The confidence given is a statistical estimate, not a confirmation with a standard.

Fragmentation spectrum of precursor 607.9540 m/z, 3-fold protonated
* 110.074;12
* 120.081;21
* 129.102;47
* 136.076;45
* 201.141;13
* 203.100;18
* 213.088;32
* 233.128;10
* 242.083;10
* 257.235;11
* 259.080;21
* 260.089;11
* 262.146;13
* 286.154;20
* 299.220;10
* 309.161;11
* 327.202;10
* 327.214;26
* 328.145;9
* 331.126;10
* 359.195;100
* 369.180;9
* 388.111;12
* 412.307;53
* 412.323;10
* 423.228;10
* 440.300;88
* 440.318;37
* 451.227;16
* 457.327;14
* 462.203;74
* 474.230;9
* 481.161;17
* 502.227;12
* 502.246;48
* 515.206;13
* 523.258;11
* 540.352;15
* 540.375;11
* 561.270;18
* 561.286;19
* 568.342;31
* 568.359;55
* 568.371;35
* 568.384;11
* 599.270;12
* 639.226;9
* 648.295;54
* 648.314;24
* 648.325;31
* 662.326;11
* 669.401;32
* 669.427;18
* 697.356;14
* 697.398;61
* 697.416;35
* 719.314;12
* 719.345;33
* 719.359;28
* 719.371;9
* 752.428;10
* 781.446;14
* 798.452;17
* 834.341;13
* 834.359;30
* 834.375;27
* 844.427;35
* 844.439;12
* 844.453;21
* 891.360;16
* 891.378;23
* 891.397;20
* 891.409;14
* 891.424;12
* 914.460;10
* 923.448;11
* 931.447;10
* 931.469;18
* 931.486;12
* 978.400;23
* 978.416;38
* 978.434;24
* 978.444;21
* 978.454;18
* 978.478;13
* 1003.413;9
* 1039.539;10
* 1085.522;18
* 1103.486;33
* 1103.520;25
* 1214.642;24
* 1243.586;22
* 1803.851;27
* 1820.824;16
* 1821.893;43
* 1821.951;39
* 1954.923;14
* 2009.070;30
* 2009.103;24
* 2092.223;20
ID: RGLIQEM[+15.9949]SGDASVCPDK
Confidence: 99%
Calculated mass: 1820.8397 Da
Cleavages seen: 12 of 16
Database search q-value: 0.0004
Observed mass: 1820.840 Da
Fragment ions: 129.102: y1-H2O | 260.089: int SGD | 299.220: a3 | 327.214: b3 | 331.126: int SGDA | 359.195: y3 | 412.307: a4 | 440.300: b4 | 462.203: y4 | 561.270: y5 | 568.359: b5 | 648.295: y6 | 697.398: b6 | 719.345: y7 | 834.359: y8 | 844.439: b7 | 891.397: y9 | 931.469: b8 | 978.416: y10 | 1085.522: b10-H2O | 1103.520: b10 | 1243.586: b12-H2O

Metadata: Derived from Homo sapiens. Recorded for this sample: run type: fraction series; strain: IHW09090; material: HLA-homozygous B lymphoblastoid cells; medium: RPMI with 15% fetal bovine serum and sodium pyruvate; extract: HLA-DQ-bound peptides (SPVL3 antibody affinity eluate); fraction: RP-HPLC fraction 20. Proteolytic digestion was not part of the sample preparation. The mass spectrometer used for acquisition was TripleTOF 5600.